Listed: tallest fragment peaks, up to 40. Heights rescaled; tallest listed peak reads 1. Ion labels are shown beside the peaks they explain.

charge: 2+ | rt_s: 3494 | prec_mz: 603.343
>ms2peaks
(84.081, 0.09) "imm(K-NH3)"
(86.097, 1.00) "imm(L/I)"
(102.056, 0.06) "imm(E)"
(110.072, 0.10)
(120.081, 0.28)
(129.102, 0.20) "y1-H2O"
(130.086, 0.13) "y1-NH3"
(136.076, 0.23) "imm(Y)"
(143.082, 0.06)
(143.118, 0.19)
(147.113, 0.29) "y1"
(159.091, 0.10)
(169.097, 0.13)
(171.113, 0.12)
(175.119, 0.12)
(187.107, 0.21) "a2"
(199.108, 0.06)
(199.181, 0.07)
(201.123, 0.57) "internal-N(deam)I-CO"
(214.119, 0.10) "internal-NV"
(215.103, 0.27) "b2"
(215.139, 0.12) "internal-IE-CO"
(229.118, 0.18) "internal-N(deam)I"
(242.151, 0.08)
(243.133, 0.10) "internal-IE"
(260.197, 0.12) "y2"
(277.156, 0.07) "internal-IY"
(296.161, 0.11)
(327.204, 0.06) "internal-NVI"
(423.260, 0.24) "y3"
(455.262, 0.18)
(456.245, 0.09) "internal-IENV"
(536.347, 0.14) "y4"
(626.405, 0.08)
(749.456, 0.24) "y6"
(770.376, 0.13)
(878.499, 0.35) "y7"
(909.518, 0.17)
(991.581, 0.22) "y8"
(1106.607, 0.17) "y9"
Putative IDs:
  VN(deam)IENVIYLK (0.98)
Calculated mass: 1204.6703 Da; Explained intensity: 73%; Bond coverage: 8 of 9; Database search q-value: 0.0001; Protein match: Paramyosin (PSYICH_LOCUS13448, A0A9P0GES1); Residues: 224-233; Taxon: Psylliodes chrysocephalus

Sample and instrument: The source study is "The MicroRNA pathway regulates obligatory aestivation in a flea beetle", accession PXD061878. The sample derives from Psylliodes chrysocephalus. Sample conditions: material: whole body, adult females (pool of 4). For digestion, trypsin was used. Which instrument and fragmentation? Q Exactive and HCD.